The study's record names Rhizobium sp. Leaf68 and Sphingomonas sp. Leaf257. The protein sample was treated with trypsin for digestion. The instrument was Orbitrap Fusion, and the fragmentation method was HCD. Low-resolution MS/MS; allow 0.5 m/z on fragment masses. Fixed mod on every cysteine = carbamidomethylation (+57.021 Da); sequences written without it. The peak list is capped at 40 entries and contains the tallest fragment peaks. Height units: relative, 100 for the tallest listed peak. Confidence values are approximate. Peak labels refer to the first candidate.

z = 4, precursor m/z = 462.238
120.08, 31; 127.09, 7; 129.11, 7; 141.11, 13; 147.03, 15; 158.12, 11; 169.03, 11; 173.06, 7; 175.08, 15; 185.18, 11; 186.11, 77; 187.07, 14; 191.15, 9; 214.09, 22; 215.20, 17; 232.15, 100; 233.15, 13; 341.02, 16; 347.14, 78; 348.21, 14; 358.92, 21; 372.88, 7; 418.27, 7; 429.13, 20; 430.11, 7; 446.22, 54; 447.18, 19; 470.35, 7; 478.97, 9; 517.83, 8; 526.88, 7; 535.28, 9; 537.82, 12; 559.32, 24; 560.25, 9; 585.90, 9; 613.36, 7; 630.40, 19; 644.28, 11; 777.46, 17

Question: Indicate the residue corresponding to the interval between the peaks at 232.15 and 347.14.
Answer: Taking the difference yields 114.99, in agreement with aspartate (D), residue mass 115.03.

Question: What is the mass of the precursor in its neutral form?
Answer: 1844.923 Da, which is the difference m/z − 1.00728 multiplied by 4.

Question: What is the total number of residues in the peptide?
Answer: A total of 17 residues.

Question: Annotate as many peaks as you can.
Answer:
y1 +R: 175.08
y2 +G: 232.15
y3 +D: 347.14
y4 +V: 446.22
y5 +L: 559.32
y6 +A: 630.40
y7 +F: 777.46
b2 +NV: 214.09
b4 +GM[Oxidation]: 418.27
b9²⁺: 478.97
b10²⁺ +L: 535.28
b12²⁺ +FA: 644.28
y1-NH3: 158.12
a2: 186.11
F immonium: 120.08
y4+i: 447.18
y5+i: 560.25

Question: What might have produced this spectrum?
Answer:
- NVGM[Oxidation]GKDHTLFALVDGR - 0.99